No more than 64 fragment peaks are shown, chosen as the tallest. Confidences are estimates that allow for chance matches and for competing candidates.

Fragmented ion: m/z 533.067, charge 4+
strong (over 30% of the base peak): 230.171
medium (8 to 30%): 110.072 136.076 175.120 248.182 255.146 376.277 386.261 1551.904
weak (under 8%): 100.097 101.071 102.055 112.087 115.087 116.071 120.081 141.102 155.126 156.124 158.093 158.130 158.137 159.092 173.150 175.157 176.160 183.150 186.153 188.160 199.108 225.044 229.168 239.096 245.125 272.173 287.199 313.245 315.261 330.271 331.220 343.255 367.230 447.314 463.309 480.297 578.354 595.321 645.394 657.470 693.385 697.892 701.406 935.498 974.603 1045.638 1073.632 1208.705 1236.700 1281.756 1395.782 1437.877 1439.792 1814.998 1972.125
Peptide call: [TMT6plex]-EK[TMT6plex]SK[TMT6plex]FEDMAK[TMT6plex] (confidence 0.90)
Mods: a TMT 6/10/11-plex tag on the N-terminus, a TMT 6/10/11-plex tag on K2, a TMT 6/10/11-plex tag on K4 and a TMT 6/10/11-plex tag on K10
Molecular formula: C84[13C]16H165N17[15N]4O26S
Share of listed intensity explained: 36%
Bonds covered: 4 of 9
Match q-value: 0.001
Species: Homo sapiens
Order not shown by the fragments: E1-E6
Fragment matches: 102.055: immonium E, 120.081: immonium F, 230.171: cleaved tag, 331.220: a1, 376.277: y1, 447.314: y2, 578.354: y3, 693.385: y4, 1395.782: y8-18, 1551.904: b7

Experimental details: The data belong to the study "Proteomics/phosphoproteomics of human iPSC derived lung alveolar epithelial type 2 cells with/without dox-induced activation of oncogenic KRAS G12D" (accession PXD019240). Organism(s): Homo sapiens. The sample: strain: iPSC line with NKX2-1 GFP and SFTPC tdTomato reporters; material: iPSC-derived alveolar epithelial type 2 cells; genotype: doxycycline-inducible KRAS G12D in AAVS1; extract: whole proteome; tmt mix: doxycycline vs vehicle. Protease for the digest: trypsin. Data were collected on Q Exactive HF-X. The peak lists were processed by MaxQuant, which moves fragments of known charge to their 1+ m/z.